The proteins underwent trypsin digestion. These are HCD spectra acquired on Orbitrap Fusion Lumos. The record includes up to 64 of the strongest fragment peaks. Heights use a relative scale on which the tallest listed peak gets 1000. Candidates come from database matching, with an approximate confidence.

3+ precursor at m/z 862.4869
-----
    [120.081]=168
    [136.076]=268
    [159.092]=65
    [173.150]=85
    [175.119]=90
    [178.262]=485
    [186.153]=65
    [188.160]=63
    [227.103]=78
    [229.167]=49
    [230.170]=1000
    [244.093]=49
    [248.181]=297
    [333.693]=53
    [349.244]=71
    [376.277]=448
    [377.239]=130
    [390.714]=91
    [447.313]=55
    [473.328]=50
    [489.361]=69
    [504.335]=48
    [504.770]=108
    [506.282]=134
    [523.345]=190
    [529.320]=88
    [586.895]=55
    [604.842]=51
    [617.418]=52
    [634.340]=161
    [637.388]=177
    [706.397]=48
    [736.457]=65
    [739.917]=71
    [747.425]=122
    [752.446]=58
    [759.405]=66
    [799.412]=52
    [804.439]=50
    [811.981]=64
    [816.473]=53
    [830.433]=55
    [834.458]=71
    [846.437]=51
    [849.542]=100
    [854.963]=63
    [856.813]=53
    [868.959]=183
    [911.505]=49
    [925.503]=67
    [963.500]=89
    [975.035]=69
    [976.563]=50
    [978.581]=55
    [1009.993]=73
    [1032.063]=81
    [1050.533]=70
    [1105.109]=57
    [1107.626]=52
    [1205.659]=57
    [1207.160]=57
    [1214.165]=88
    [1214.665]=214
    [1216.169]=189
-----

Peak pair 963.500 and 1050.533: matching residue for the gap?
The spacing of 87.033 matches serine (S), whose residue mass is 87.032.

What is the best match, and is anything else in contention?
1. (tmt)-FEQLSESAK(tmt)EELVNFK(tmt) (0.99)

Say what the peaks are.
120.081: imm F
230.170: whole tag
349.244: a_1
376.277: y_1
377.239: b_1
506.282: b_2
523.345: y_2
634.340: b_3
637.388: y_3
736.457: y_4
739.917: b_9(2+)
747.425: b_4
804.439: b_10(2+)
811.981: y_10(2+)
834.458: b_5
849.542: y_5
856.813: prec-17(3+)
868.959: b_11(2+)
911.505: y_12-17(2+)
925.503: b_12(2+)
963.500: b_6
975.035: b_13(2+)
976.563: y_13(2+)
978.581: y_6
1032.063: b_14(2+)
1050.533: b_7
1105.109: y_15(2+)
1107.626: y_7